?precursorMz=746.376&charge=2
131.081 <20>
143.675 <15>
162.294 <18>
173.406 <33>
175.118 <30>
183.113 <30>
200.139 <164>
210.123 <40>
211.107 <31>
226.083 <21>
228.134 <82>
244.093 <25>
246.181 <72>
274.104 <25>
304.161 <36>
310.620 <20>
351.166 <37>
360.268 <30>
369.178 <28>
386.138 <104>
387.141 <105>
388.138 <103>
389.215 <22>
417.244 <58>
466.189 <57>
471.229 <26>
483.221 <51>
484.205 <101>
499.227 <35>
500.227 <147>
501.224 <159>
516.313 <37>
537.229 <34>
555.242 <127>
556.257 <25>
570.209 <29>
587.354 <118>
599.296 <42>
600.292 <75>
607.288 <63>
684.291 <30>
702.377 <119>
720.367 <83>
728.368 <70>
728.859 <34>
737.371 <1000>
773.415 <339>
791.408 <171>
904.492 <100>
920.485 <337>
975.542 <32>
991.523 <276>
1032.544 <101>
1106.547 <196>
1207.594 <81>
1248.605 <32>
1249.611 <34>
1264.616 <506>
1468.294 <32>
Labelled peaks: y1 +R = 175.118; y2 +E = 304.161; y3 +I = 417.244; y4 +V = 516.313; y5 +A = 587.354; y6 +D = 702.377; y7 +A = 773.415; y8 +F = 920.485; y9 +A = 991.523; y10 +D = 1106.547; y11 +T = 1207.594; y12 +G = 1264.616; b2 +QV = 228.134; b2-18 = 210.123; b2-17 = 211.107; b4-17 = 369.178; b5-18 = 483.221; b5-17 = 484.205; b6-17 = 555.242; a2 = 200.139; precursor-18^2 = 737.371; int(GTD) = 274.104
Match: QVGTDAFADAVIER
Estimated confidence: 0.99
Other contenders: n/a
Molecular formula: C64H102N18O23
Monoisotopic mass: 1490.7365 Da
Bond coverage: 12 of 13
Measured neutral mass: 1490.737 Da
Likely co-fragmented peptide: ENSEGAIALSMVDR (2+, m/z 746.36): b2 = 244.093; y3 = 389.215; y5 = 607.288; y6 = 720.367; y7 = 791.408; y8 = 904.492; y10 = 1032.544

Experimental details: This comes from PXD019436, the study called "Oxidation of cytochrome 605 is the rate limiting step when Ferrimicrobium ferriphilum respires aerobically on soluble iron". The analysed material came from Ferrimicrobium acidiphilum DSM 19497. Sample details: strain: DSM 19497; material: cells. The proteins were cleaved with trypsin. Peptides were fragmented with HCD and the spectra were recorded on Orbitrap Fusion.